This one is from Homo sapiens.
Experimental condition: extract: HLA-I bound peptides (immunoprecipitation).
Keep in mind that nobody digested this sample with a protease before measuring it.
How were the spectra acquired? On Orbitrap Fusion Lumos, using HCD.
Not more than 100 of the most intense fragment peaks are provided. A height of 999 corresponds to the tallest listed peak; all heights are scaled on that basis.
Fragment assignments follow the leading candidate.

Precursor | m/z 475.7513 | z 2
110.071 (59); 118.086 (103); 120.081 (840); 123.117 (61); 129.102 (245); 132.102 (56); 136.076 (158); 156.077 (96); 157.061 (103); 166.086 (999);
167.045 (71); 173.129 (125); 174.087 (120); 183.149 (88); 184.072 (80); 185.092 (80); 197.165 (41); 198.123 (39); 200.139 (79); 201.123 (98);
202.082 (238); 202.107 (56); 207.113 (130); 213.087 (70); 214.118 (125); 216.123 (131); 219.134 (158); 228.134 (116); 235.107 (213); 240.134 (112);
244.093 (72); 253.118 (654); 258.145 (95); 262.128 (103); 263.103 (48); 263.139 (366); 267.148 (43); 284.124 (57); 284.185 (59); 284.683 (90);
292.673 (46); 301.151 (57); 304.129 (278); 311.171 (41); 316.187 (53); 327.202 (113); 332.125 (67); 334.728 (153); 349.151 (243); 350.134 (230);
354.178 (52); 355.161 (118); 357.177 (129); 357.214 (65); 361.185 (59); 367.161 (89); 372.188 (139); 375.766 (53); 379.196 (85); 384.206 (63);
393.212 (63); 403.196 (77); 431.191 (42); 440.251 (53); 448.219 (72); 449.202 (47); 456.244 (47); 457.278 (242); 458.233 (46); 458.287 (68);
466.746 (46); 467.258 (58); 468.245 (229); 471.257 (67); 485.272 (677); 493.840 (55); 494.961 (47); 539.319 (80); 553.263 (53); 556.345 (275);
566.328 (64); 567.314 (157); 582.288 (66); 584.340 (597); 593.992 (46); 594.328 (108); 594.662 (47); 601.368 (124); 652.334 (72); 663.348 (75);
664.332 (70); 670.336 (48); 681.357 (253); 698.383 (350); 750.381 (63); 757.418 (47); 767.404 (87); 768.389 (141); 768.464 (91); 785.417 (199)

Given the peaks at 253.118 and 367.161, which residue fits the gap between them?
Here the gap is 114.043, a match for asparagine (N) with its residue mass of 114.043.

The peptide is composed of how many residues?
8 residues long.

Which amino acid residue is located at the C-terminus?
That is phenylalanine (F).

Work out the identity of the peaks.
166.09 (y1 +F) | 253.12 (y2 +S) | 367.16 (y3 +N) | 258.15 (b2 +KE) | 372.19 (b3 +N) | 485.27 (b4 +I) | 584.34 (b5 +V) | 292.67 (b5^2) | 698.38 (b6 +N) | 785.42 (b7 +S) | 393.21 (b7^2) | 235.11 (y2-H2O) | 349.15 (y3-H2O) | 350.13 (y3-NH3) | 448.22 (y4-H2O) | 449.20 (y4-NH3) | 240.13 (b2-H2O) | 354.18 (b3-H2O) | 355.16 (b3-NH3) | 467.26 (b4-H2O) | 468.25 (b4-NH3) | 566.33 (b5-H2O) | 567.31 (b5-NH3) | 681.36 (b6-NH3) | 767.40 (b7-H2O) | 768.39 (b7-NH3) | 384.21 (b7-H2O^2) | 457.28 (a4) | 556.35 (a5) | 757.42 (a7) | 466.75 (precursor-H2O^2) | 174.09 (int. NS-CO) | 184.07 (int. NS-H2O) | 200.14 (int. NI-CO) | 202.08 (int. NS) | 214.12 (int. VN) | 228.13 (int. NI) | 244.09 (int. EN) | 301.15 (int. VNS) | 327.20 (int. NIV) | 357.18 (int. ENI) | 456.24 (int. ENIV) | 120.08 (immonium F)

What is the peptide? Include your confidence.
  KENIVNSF 0.99

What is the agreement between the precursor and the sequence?
Theory gives m/z 475.7507; the error is then +1.2 ppm.